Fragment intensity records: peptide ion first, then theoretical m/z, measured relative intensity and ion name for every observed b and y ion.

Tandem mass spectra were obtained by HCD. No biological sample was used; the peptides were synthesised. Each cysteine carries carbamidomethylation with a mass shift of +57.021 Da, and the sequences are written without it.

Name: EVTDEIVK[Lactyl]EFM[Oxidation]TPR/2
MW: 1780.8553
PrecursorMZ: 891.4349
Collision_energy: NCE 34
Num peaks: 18
175.119 29 y1
229.118 32 b2
272.172 42 y2
330.166 14 b3
373.219 24 y3
445.193 19 b4
498.745 6 y7(2+)
520.255 16 y4
558.277 8 b9(2+)
574.235 27 b5
667.323 40 y5
687.320 17 b6
796.366 58 y6
996.482 81 y7
1095.550 100 y8
1208.634 32 y9
1337.677 12 y10
1452.704 11 y11

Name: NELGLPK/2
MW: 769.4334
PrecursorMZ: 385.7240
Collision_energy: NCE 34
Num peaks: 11
147.113 13 y1
244.093 9 b2
244.166 100 y2
264.181 1 y5(2+)
357.177 2 b3
357.250 4 y3
414.198 1 b4
414.271 30 y4
527.282 2 b5
527.355 13 y5
656.398 2 y6

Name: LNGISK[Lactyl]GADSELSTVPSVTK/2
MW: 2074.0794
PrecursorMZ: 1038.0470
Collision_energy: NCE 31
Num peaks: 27
147.113 10 y1
228.134 9 b2
248.160 18 y2
285.156 38 b3
347.229 7 y3
398.240 4 b4
434.261 12 y4
485.272 1 b5
531.314 100 y5
629.320 1 b12(2+)
630.382 13 y6
685.388 6 b6
731.430 4 y7
742.409 2 b7
818.462 9 y8
931.546 14 y9
981.505 1 y19(2+)
1015.505 1 b10
1060.589 3 y10
1144.548 1 b11
1147.620 10 y11
1257.632 3 b12
1262.647 2 y12
1333.685 1 y13
1390.706 30 y14
1641.833 2 b16
1677.854 11 y16

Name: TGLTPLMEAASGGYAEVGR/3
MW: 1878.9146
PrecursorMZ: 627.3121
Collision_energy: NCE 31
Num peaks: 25
166.108 1 y3(2+)
175.119 100 y1
232.140 2 y2
272.160 7 b3
331.209 3 y3
347.680 1 y6(2+)
373.208 4 b4
460.251 2 y4
470.261 1 b5
519.254 1 y11(2+)
531.289 10 y5
583.345 7 b6
694.352 2 y6
714.385 1 b7
751.373 4 y7
754.364 1 y15(2+)
808.395 7 y8
843.428 2 b8
895.427 3 y9
914.465 1 b9
966.464 3 y10
985.502 1 b10
1037.501 1 y11
1129.556 1 b12
1297.584 1 y13

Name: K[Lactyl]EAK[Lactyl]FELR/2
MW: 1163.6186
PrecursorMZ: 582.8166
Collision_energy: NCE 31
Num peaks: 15
175.119 61 y1
288.203 36 y2
330.166 34 b2
401.203 26 b3
417.246 14 y3
418.237 9 y6(2+)
482.759 1 y7(2+)
564.314 55 y4
601.319 6 b4
748.388 2 b5
764.430 32 y5
835.467 100 y6
877.430 6 b6
964.510 28 y7
990.514 3 b7

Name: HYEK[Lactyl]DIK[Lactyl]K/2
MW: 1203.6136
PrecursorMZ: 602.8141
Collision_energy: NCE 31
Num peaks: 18
147.113 79 y1
301.130 30 b2
315.648 1 b4(2+)
347.229 100 y2
373.161 2 b5(2+)
388.232 1 y5(2+)
429.703 1 b6(2+)
430.172 4 b3
460.313 5 y3
529.761 2 b7(2+)
575.340 6 y4
630.288 2 b4
745.315 14 b5
775.456 4 y5
858.399 19 b6
904.499 13 y6
1058.515 7 b7
1067.562 20 y7

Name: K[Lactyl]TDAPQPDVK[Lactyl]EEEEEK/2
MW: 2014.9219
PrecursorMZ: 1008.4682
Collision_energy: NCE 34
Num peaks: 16
147.113 4 y1
302.171 23 b2
405.198 4 y3
417.198 75 b3
488.235 32 b4
534.241 11 y4
652.299 6 y10(2+)
663.283 8 y5
713.346 6 b6
792.326 11 y6
992.442 17 y7
1091.510 16 y8
1206.537 5 y9
1303.590 100 y10
1528.701 63 y12
1599.738 5 y13